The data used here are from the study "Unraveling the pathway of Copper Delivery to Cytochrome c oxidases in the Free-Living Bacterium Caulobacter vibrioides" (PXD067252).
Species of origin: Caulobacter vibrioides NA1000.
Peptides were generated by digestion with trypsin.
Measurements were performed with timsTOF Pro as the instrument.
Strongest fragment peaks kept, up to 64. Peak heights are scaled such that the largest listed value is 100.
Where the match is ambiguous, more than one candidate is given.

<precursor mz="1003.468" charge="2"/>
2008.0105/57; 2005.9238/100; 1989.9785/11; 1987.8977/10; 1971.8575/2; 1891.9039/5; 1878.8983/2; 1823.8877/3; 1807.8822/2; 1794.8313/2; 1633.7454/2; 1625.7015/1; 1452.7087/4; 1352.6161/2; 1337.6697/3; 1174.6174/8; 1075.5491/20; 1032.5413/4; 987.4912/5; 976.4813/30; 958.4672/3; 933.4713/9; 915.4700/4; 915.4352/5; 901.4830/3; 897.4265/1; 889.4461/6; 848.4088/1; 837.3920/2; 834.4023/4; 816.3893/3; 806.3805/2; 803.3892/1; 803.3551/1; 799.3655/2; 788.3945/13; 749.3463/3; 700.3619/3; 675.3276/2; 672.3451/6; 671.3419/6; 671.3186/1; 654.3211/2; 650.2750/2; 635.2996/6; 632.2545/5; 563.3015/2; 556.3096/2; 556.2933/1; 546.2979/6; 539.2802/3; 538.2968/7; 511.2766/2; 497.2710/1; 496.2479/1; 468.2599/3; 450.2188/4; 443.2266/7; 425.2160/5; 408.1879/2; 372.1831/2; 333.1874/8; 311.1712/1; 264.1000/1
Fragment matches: prec at 2005.9238; y4 at 450.2188; y6 at 700.3619; a5 at 468.2599; b7 at 654.3211; y16 at 1794.8313; y5 at 563.3015; y11 at 1352.6161; y14-H2O++ at 803.3892; b5 at 496.2479
Best candidate: NPNGLSAC(+57.02)YESLHIDTSK (90%)
Modifications: carbamidomethylation on C8
Formula: C84H132N24O31S
Calculated monoisotopic mass: 2004.9211 Da
Bond coverage: 6 of 17
Protein's organism: Caulobacter vibrioides
Measured neutral mass: 2004.921 Da